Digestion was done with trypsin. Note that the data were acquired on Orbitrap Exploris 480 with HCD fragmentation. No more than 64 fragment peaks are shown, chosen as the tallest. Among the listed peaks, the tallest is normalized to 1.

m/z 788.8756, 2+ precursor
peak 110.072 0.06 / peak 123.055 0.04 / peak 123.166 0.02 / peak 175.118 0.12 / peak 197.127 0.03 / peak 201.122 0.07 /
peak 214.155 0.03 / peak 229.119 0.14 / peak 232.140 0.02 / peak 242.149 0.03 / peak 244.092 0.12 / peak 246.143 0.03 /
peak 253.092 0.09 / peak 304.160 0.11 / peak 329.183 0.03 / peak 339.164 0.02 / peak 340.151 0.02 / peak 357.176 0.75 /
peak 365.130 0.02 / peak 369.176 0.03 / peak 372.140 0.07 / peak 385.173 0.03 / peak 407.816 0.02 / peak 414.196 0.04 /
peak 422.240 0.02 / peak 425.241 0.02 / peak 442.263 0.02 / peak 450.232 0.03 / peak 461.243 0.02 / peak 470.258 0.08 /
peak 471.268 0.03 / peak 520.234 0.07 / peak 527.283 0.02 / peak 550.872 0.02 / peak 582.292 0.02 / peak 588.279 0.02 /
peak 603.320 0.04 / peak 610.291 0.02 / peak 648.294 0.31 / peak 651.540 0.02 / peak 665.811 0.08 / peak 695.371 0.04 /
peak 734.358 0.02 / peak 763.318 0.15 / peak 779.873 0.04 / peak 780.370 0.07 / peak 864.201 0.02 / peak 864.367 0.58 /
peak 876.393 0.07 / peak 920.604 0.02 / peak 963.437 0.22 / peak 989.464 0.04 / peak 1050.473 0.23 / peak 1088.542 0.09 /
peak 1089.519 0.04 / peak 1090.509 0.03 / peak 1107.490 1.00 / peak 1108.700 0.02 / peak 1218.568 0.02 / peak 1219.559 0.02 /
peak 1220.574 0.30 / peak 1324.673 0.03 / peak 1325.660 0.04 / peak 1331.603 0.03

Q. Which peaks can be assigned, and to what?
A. 175.118 is y1+ +R, 304.160 is y2+ +E, 520.234 is y4+ +SE, 648.294 is y6+ +GA, 763.318 is y7+ +D, 864.367 is y8+ +T, 963.437 is y9+ +V, 1050.473 is y10+ +S, 1107.490 is y11+ +G, 1220.574 is y12+ +L, 229.119 is b2+ +LD, 357.176 is b3+ +Q, 470.258 is b4+ +L, 527.283 is b5+ +G, 1331.603 is y13-NH3+, 665.811 is y13-H2O++, 339.164 is b3-H2O+, 340.151 is b3-NH3+, 695.371 is b7-H2O+, 201.122 is a2+, 329.183 is a3+, 442.263 is a4+, 779.873 is prec-H2O++, 780.370 is prec-NH3++, 214.155 is int(QL-CO), 242.149 is int(QL), 244.092 is int(DQ), 414.196 is int(DQLG)

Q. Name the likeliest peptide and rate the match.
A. LDQLGSVTDGASEER (near certain)

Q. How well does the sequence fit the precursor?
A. From the calculated m/z, 788.8761, an error of -0.6 ppm follows.

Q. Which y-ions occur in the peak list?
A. y1, y2, y4, y6, y7, y8, y9, y10, y11 and y12.

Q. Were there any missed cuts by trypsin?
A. Zero missed sites.

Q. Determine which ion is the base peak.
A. Peak at m/z 1107.490, assigned y11+: the last 11 residues (GSVTDGASEER), charge 1+.